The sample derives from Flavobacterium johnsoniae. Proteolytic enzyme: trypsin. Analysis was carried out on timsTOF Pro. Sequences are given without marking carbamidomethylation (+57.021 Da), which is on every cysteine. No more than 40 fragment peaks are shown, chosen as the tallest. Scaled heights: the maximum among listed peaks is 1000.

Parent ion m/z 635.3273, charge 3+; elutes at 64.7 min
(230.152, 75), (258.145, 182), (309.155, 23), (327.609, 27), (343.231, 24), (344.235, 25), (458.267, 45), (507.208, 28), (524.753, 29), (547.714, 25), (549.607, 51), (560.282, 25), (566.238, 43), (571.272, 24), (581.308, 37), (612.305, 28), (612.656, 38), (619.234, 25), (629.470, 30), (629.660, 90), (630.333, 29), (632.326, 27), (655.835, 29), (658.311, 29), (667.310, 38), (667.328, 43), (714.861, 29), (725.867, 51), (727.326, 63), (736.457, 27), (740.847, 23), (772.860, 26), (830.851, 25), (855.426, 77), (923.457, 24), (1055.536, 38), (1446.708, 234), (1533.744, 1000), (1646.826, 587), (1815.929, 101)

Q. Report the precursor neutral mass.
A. It comes to 1902.960 Da, via (m/z − 1.00728) × 3.

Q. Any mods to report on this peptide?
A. No reportable modification.

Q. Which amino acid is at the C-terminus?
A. Lysine, i.e. K.

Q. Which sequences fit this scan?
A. SGLISLDYSIKDYSNTK
Reliability: 99%

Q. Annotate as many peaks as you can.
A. a3 (230.152); b3 (258.145); b5 (458.267); y5 (612.305); y11-H2O²⁺ (658.311); y11²⁺ (667.310); y12-H2O²⁺ (714.861); y6 (727.326); y7 (855.426); y9 (1055.536); y12 (1446.708); y13 (1533.744); y14 (1646.826)